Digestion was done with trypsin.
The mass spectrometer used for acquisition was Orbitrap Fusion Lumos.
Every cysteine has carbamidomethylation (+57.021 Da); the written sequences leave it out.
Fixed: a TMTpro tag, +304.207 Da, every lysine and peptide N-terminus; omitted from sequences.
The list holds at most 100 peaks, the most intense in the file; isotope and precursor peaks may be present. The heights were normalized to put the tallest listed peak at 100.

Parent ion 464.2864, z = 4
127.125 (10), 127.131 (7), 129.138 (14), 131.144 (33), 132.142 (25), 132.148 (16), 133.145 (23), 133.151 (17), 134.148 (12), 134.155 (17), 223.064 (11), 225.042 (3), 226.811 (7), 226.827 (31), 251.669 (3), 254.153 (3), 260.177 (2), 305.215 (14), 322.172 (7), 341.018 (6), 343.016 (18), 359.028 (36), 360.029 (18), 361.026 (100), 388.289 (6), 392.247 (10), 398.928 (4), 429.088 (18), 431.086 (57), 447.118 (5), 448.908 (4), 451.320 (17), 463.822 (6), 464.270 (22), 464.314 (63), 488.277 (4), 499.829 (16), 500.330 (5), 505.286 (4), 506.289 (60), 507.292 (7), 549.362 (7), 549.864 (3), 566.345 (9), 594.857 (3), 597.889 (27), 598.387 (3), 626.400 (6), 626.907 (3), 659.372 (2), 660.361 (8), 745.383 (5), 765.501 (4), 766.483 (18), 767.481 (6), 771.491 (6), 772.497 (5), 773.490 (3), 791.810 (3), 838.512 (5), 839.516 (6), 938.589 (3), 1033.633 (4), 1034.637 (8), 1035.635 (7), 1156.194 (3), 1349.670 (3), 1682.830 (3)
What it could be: {"SNPGPVKDK": "confident, 99%"}
PTMs: only the fixed ones
Error: -1.5 ppm
Intensity explained: 42%
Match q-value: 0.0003
Measured neutral mass: 1853.116 Da
Order taken from the database: none
Annotation: reporter 127.125, reporter 127.131, reporter 129.138, reporter 131.144, reporter 132.142, reporter 132.148, reporter 133.145, reporter 133.151, reporter 134.148, reporter 134.155, intact tag 305.215, b1 392.247, y5³⁺ 398.928, y1 451.320, b2-H2O 488.277, y3²⁺ 499.829, y3²⁺+i 500.330, b2 506.289, b2+i 507.292, y4²⁺ 549.362, y4²⁺+i 549.864, y2 566.345, y5²⁺ 597.889, y5²⁺+i 598.387, y6²⁺ 626.400, y6²⁺+i 626.907, b4 660.361